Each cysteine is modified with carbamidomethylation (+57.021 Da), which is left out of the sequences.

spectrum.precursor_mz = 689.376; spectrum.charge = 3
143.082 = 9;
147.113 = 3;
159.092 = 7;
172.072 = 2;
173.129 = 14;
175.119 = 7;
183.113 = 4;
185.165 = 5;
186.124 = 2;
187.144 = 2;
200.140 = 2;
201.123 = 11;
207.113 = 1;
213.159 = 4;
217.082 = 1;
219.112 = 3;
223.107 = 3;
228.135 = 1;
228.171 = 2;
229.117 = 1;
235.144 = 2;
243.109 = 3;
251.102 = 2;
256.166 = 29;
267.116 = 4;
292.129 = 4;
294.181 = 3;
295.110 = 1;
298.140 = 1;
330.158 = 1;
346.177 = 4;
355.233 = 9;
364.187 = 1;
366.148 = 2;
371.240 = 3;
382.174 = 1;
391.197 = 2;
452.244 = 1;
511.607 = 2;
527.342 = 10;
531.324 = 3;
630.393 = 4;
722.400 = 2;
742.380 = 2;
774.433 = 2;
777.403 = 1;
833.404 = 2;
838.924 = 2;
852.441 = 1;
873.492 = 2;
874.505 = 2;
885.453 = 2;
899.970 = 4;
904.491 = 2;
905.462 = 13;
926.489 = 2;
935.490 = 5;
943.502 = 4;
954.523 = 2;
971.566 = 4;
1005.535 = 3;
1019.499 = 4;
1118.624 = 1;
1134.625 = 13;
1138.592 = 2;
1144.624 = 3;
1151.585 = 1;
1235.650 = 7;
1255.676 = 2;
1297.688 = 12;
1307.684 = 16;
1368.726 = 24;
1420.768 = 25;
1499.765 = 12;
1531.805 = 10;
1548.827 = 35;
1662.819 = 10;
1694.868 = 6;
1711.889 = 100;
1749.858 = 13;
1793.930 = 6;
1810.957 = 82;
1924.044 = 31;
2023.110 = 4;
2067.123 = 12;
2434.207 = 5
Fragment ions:
175.119: y_1 +R
371.240: y_3 +PV
186.124: y_3^2+
527.342: y_4 +R
1144.624: y_9
1307.684: y_10 +Y
1420.768: y_11 +L
1548.827: y_12 +Q
1711.889: y_13 +Y
1810.957: y_14 +V
1924.044: y_15 +I
143.082: b_1 +(carb)-V
256.166: b_2 +I
355.233: b_3 +V
722.400: y_6-NH3
885.453: y_7-NH3
1531.805: y_12-NH3
1694.868: y_13-NH3
1793.930: y_14-NH3
904.491: b_7-H2O
228.171: a_2
185.165: int. IV-CO
213.159: int. IV
292.129: int. YQ
391.197: int. VYQ
Peptide call: (carb)-VIVYQLYNKYPDRPVR (prob. 85%); alternatively anything else (prob. 15%)
Modifications: carbamylation on the N-terminus
Formula: C96H148N26O25
Monoisotopic mass: 2065.1109 Da
Bond coverage: 10 of 15
Observed mass: 2065.106 Da
Residues the ladder does not order: N8-D12, P14-V15

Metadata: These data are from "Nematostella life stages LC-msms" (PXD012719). Species of origin: Nematostella vectensis. Peptides were produced with trypsin as the protease. The instrument was Q Exactive. Processing: isotope clusters collapsed and converted to charge 1; other peaks left as measured.